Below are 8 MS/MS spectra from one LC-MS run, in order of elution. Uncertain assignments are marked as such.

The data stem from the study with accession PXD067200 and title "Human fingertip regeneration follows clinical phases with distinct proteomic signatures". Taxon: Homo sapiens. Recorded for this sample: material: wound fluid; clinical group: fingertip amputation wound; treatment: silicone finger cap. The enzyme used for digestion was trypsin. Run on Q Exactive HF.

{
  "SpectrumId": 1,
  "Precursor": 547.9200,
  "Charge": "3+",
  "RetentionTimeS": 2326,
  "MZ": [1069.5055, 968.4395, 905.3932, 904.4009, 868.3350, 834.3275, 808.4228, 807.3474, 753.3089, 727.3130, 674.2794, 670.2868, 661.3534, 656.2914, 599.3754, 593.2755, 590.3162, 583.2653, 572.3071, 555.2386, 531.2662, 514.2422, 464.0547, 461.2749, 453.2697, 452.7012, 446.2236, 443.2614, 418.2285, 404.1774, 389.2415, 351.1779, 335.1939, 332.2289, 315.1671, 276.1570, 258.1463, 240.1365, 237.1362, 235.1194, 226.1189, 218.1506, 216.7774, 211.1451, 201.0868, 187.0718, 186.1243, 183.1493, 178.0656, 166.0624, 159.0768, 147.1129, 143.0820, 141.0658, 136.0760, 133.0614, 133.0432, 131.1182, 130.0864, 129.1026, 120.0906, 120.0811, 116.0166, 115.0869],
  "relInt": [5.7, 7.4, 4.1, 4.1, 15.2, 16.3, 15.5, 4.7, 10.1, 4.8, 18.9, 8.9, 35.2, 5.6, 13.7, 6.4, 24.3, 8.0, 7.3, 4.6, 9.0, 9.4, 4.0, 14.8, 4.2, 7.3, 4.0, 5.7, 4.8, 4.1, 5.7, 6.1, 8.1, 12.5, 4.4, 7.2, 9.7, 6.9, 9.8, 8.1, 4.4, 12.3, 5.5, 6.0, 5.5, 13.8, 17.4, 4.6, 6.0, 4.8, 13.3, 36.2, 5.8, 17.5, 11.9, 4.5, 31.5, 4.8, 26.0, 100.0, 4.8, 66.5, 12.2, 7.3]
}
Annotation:
y1 147.1129
y3 332.2289
y4 461.2749
y5 590.3162
y6 661.3534
y7 808.4228
y8 968.4395
y9 1069.5055
b2 187.0718
b7 834.3275
y1-18 129.1026
y1-17 130.0864
y4-18 443.2614
y5-18 572.3071
b5-18 555.2386
b6-18 656.2914
a2 159.0768
EGK internal 315.1671
imm F 120.0811
imm C(cam) 133.0432
Top candidate: ADDKE(+14.02)TC(+57.02)FAEEGKK (0.50); or ADD(+14.02)KETC(+57.02)FAEEGKK (0.20); or ADDK(+14.02)ETC(+57.02)FAEEGKK (0.10); or AD(+14.02)DKETC(+57.02)FAEEGKK (0.10)
From protein: Albumin (ALB, P02768)

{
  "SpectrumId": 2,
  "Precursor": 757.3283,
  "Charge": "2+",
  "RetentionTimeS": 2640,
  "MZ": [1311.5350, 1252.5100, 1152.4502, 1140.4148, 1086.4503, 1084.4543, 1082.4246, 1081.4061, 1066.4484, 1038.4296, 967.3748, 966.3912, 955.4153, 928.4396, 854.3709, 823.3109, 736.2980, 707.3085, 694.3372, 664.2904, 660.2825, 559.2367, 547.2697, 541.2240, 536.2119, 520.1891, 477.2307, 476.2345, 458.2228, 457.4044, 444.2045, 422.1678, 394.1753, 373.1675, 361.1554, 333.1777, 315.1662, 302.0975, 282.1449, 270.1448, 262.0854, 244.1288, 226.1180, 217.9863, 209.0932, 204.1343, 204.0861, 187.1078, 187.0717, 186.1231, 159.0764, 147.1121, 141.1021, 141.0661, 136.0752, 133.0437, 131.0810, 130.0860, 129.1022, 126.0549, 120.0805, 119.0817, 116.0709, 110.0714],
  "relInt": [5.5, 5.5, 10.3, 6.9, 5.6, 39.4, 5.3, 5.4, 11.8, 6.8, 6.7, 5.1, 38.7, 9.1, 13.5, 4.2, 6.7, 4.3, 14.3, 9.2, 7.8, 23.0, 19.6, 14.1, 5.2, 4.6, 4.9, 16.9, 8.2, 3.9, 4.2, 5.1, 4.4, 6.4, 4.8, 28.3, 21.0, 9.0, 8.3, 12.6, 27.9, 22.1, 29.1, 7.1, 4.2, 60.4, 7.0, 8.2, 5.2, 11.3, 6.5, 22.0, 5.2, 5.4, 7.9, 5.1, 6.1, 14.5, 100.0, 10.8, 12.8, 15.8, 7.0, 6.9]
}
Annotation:
y1 147.1121
y2 204.1343
y3 333.1777
y4 476.2345
y5 547.2697
y6 694.3372
y7 854.3709
y8 955.4153
y9 1084.4543
y11(2+) 664.2904
b2 187.0717
b3 302.0975
b5 559.2367
b6 660.2825
b8 967.3748
b9 1038.4296
y1-18 129.1022
y1-17 130.0860
y2-18 186.1231
y2-17 187.1078
y3-18 315.1662
y4-18 458.2228
y9-18 1066.4484
b5-18 541.2240
a2 159.0764
DK internal 244.1288
TC(+57.02) internal 262.0854
imm F 120.0805
imm C(cam) 133.0437
Top candidate: ADDKETC(+57.02)FAE(+14.02)EGK (0.90)
Precursor mass error: +1.2 ppm | Share of listed intensity explained: 70% | From protein: Albumin (ALB, P02768)

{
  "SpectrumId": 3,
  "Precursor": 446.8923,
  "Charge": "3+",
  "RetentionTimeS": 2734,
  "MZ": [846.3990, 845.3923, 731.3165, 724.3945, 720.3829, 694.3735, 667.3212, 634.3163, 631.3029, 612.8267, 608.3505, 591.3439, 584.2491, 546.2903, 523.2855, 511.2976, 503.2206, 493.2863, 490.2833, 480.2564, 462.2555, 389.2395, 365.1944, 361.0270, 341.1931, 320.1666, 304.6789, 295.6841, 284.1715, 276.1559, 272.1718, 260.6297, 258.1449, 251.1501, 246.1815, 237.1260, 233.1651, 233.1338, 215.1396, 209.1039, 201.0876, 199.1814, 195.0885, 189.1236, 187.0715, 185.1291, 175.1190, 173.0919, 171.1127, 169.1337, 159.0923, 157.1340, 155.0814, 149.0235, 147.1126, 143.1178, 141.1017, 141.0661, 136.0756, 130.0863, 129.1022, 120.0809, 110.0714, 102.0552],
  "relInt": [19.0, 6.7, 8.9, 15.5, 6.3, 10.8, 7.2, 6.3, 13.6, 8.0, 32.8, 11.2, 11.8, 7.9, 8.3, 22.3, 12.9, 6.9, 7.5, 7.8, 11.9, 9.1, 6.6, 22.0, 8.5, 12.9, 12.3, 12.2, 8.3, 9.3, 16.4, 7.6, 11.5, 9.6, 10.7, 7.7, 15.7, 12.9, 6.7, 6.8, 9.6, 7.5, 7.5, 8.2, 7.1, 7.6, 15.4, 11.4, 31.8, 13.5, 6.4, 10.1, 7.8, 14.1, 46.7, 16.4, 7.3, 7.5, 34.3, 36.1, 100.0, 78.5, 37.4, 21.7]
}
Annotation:
y1 147.1126
y2 284.1715
y3 341.1931
y5 511.2976
y6 608.3505
y6(2+) 304.6789
b5 584.2491
b6 731.3165
y1-18 129.1022
y1-17 130.0863
b6-64 667.3212
a2 233.1338
GIGH internal 365.1944
imm H 110.0714
imm F 120.0809
Top candidate: M(+15.99)IAHDFPGIGHK (0.65); or MIAH(+15.99)DFPGIGHK (0.10)

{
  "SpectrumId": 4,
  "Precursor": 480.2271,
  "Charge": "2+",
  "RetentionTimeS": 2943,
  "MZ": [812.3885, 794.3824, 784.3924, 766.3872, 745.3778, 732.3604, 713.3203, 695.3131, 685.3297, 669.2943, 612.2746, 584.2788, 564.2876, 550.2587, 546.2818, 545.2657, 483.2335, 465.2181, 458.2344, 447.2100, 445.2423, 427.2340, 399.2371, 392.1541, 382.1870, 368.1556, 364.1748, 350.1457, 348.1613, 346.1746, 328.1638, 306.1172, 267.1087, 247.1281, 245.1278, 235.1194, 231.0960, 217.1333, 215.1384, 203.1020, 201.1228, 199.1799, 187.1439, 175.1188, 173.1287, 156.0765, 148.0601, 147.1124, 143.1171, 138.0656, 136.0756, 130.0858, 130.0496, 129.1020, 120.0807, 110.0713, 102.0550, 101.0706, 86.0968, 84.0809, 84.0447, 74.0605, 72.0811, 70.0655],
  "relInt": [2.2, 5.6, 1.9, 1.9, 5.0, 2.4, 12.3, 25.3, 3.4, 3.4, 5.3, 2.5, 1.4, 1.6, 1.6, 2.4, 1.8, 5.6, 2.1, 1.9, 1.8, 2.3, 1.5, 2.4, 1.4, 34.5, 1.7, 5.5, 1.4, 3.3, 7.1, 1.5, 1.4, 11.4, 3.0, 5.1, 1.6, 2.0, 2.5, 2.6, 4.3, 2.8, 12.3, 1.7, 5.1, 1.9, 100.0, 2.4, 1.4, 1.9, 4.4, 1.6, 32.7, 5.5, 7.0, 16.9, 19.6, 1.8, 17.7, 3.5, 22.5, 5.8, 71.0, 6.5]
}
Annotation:
y1 148.0601
y2 247.1281
b2 231.0960
b3 368.1556
b5 612.2746
b6 713.3203
b7 812.3885
y1-18 130.0496
b3-18 350.1457
b6-18 695.3131
b6-18(2+) 348.1613
b7-18 794.3824
a1 74.0605
a2 203.1020
a5 584.2788
a6 685.3297
a7 784.3924
TV-28 internal 173.1287
TV internal 201.1228
PF-28 internal 217.1333
HP internal 235.1194
PF internal 245.1278
EH internal 267.1087
PFT-18 internal 328.1638
PFT internal 346.1746
HPF internal 382.1870
PFTV internal 445.2423
HPFT internal 483.2335
imm P 70.0655
imm V 72.0811
imm E-18 84.0447
imm E 102.0550
imm H 110.0713
imm F 120.0807
Top candidate: TEHPFTVE (0.99)
Precursor mass error: +0.0 ppm | Share of listed intensity explained: 81% | From protein: Alpha-2-macroglobulin (A2M, P01023) | Cleavage: one end was not made by the enzyme

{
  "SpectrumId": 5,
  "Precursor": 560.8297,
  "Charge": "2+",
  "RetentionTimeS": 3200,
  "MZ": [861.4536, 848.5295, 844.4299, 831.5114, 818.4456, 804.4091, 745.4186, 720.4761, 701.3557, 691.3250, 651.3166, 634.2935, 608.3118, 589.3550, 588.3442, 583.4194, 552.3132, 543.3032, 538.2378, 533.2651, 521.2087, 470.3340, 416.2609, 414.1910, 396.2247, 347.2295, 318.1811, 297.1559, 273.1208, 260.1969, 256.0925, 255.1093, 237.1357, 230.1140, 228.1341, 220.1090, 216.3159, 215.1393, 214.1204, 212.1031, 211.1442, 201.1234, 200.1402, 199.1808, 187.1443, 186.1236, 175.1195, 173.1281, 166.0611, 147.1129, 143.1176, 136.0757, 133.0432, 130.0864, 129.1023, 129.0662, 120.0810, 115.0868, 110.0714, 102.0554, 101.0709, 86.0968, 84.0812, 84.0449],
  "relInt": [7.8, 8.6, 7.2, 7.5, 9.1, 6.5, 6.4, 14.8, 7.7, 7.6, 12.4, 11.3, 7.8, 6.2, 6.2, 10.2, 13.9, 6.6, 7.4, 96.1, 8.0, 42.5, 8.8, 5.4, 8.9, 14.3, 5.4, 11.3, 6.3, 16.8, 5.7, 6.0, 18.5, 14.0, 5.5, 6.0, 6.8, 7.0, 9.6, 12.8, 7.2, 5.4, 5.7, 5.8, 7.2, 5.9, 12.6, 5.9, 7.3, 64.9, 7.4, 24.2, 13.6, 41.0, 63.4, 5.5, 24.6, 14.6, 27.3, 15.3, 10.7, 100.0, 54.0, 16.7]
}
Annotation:
y1 147.1129
y2 260.1969
y4 470.3340
y5 583.4194
y6 720.4761
y7 848.5295
b2 273.1208
b4 538.2378
b5 651.3166
b7 861.4536
y1-18 129.1023
y1-17 130.0864
y7-17 831.5114
y7-17(2+) 416.2609
b2-18 255.1093
b2-17 256.0925
b4-17 521.2087
b5-17 634.2935
b7-17 844.4299
precursor-17(2+) 552.3132
LP internal 211.1442
imm Q-17 84.0449
imm K-17 84.0812
imm L/I 86.0968
imm Q 101.0709
imm H 110.0714
Top candidate: DR(+0.98)QHLPLIK (0.90)
Precursor mass error: +4.3 ppm | Share of listed intensity explained: 56% | From protein: Fibrinogen alpha chain (FGA, P02671)

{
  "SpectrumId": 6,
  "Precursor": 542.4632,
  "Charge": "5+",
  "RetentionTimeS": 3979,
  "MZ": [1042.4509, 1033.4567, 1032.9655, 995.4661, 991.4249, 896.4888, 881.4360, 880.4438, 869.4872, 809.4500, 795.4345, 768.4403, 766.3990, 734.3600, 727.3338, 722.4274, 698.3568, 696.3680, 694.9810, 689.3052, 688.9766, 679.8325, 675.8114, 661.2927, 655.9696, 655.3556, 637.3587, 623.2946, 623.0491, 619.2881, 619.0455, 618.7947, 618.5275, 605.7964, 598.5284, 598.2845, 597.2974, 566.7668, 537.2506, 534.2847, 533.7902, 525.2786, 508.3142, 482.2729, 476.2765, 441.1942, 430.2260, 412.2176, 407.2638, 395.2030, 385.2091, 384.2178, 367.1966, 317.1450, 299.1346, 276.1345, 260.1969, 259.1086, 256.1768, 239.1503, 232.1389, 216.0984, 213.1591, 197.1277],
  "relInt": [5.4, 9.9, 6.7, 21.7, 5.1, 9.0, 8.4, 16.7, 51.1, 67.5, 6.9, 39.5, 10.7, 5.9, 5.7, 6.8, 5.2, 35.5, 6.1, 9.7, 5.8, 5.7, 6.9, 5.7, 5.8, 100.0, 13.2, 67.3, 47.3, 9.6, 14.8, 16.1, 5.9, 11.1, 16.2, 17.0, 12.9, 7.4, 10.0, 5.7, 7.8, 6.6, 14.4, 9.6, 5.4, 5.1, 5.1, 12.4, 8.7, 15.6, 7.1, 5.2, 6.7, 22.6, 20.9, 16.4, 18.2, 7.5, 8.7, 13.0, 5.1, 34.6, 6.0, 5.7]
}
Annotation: none made
Top candidate: unidentified

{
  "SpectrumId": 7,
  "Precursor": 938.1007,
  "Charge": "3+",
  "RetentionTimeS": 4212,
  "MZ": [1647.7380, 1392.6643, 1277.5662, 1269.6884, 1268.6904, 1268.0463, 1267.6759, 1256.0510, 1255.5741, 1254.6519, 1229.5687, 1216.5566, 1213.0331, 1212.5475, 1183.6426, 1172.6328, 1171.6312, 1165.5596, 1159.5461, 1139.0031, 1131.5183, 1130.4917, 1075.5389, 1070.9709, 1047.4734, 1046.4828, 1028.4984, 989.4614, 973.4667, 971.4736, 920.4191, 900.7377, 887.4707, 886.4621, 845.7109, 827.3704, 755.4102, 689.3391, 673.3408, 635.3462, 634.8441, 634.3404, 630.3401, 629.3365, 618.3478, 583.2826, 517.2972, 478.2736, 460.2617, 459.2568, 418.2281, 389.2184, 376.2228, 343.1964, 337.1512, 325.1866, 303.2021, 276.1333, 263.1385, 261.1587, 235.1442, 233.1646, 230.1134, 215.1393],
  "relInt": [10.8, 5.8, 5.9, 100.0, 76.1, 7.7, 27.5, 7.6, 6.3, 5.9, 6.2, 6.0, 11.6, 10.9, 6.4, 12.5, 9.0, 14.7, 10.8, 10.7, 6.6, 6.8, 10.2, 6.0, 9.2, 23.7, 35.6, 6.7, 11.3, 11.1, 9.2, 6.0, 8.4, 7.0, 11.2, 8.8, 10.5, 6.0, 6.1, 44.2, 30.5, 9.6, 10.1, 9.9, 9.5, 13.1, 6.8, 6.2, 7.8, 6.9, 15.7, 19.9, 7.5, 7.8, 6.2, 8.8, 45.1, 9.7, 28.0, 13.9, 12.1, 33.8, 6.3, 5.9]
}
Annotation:
y3 303.2021
y4 418.2281
y5 517.2972
y6 618.3478
y7 755.4102
y9 971.4736
y10 1028.4984
y11 1165.5596
y11(2+) 583.2826
y16(2+) 827.3704
y17(2+) 920.4191
y20(2+) 1139.0031
y21(2+) 1212.5475
b2 261.1587
b3 389.2184
b5 689.3391
b7 973.4667
b8 1159.5461
b9 1216.5566
b13 1647.7380
y12-17 1277.5662
y20-17(2+) 1130.4917
y22-17(2+) 1268.0463
a2 233.1646
Top candidate: LFQFH(+15.99)FHWGSTNEHGSEHTVDGVK (0.45); or LFQFHFH(+15.99)WGSTNEHGSEHTVDGVK (0.25)

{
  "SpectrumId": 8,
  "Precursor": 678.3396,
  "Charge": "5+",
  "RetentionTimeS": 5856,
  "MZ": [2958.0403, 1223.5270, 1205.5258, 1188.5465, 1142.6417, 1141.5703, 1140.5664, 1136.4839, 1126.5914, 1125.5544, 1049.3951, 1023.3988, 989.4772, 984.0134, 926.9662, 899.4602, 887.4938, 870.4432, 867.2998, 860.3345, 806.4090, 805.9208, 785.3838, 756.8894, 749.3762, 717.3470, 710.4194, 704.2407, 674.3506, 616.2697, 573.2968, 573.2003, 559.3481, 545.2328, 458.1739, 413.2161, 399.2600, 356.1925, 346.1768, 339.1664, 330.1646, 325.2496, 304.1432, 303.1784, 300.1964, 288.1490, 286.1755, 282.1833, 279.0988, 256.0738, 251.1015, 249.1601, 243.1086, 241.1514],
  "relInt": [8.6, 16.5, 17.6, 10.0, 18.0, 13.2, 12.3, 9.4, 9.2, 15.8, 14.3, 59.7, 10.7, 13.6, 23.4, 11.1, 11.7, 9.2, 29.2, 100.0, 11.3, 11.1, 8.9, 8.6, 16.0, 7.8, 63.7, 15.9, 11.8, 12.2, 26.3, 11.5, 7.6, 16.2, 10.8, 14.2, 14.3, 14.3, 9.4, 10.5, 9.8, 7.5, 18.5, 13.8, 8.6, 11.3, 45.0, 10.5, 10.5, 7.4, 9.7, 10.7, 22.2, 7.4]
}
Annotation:
y5 573.2968
y6 674.3506
y8 989.4772
y13(2+) 806.4090
y14(2+) 870.4432
y16(2+) 984.0134
y19(2+) 1126.5914
b2 288.1490
b4 545.2328
b5 616.2697
b7 860.3345
b8 1023.3988
b9 1136.4839
b10 1223.5270
b10-18 1205.5258
SVV internal 286.1755
LNQ internal 356.1925
LSVV internal 399.2600
PC(+57.02)AE internal 458.1739
PC(+57.02)AED internal 573.2003
Top candidate: RMPC(+57.02)AEDYLSVVLNQLC(+57.02)VLHEK(+58.01)TPVSDR (0.40)